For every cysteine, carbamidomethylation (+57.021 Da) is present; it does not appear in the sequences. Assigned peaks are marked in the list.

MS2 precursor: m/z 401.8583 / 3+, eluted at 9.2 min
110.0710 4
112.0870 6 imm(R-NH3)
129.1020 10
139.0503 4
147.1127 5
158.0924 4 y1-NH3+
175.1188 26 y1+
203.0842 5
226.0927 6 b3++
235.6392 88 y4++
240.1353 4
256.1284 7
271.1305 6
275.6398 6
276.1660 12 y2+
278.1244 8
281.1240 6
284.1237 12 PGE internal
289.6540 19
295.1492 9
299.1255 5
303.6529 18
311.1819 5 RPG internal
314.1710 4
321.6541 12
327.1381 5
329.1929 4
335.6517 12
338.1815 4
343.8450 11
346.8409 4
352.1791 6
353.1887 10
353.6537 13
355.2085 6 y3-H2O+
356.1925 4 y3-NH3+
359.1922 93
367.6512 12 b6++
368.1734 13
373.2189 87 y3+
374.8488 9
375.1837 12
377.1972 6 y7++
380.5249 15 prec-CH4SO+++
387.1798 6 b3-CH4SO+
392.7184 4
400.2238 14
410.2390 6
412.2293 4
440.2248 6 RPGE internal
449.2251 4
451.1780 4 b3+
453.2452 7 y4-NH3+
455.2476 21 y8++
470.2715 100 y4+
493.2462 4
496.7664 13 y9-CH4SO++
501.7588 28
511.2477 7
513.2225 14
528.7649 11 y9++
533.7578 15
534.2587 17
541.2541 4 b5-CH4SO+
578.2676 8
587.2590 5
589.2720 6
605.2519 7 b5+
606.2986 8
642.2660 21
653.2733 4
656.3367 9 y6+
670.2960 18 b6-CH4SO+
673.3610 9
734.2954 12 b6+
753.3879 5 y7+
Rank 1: M(ox)M(ox)RPGEPPTR (99%)
PTMs: oxidation on M1 and oxidation on M2
Formula: C48H82N16O16S2
Calculated monoisotopic mass: 1202.5536 Da
Precursor error: -0.5 ppm
Intensity explained: 50%
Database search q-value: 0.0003
Observed mass: 1202.553 Da

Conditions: Experimental condition: material: biological traces on historical clothing; extract: SDS-PAGE single band, trypsin digest. For digestion, trypsin was used. MS used: Orbitrap Astral.